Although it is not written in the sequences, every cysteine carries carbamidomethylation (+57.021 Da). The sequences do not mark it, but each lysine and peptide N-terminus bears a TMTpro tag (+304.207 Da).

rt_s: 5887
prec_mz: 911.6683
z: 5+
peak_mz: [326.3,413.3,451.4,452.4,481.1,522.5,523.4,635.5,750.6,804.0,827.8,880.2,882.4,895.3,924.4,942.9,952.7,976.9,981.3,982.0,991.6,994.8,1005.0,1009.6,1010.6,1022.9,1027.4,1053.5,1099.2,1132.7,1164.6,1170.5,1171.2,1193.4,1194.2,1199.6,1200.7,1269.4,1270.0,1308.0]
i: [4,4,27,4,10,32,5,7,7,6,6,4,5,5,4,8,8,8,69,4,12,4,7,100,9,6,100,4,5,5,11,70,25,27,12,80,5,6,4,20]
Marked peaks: 522.5 [y2]; 451.4 [y1]; 481.1 [y6^2+]; 750.6 [y4]; 635.5 [y3]; 523.4 [y2 M+1]; 452.4 [y1 M+1]
Putative peptide: CSDAAGYPHATHDLEGPPLDAYSIQGQHTISPLDLAK
Probability correct: 90%
Elemental formula: C188[13C]14H311N49[15N]4O64S; Calculated monoisotopic mass: 4553.2782 Da; Precursor mass error: +5.9 ppm; Explained intensity: 12%; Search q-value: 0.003; Protein match: Poly(rC)-binding protein 1 (PCBP1, Q15365); Species: Homo sapiens

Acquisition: The sample material stems from Homo sapiens. enzyme=trypsin. Fragmentation: CID. Fragments were measured at unit resolution, so match them within 0.5 m/z.